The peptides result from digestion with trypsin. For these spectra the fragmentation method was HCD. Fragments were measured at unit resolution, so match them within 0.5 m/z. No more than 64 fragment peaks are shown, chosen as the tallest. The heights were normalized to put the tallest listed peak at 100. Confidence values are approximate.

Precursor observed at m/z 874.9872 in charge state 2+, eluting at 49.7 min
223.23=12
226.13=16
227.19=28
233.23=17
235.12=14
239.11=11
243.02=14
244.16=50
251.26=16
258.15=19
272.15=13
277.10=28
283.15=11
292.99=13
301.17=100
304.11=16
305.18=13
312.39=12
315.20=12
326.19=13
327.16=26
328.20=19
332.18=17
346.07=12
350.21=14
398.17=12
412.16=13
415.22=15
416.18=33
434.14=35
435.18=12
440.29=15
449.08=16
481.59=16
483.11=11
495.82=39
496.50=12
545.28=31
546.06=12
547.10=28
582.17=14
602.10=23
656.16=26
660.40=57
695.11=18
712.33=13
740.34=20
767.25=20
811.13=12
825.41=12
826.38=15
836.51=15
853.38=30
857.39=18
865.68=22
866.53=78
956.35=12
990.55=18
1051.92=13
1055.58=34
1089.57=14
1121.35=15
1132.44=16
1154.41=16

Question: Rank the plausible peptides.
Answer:
1) RWNGLIIHVLMDGPK	almost certain

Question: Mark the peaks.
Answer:
mz,ion
226.13,y2-H2O
244.16,y2
283.15,y3-H2O
301.17,y3
315.20,a2
326.19,b2-NH3
398.17,y4-H2O
416.18,y4
495.82,b8++
545.28,b9++
547.10,y5
660.40,y6
712.33,a6
740.34,b6
836.51,b7-NH3
853.38,b7
990.55,b8
1089.57,b9

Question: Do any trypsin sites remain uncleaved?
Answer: Cleavage was missed after R1, for a total of 1.

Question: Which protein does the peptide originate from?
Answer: HTH-type transcriptional regulator YodB (yodB, O34844), residues 19 to 33.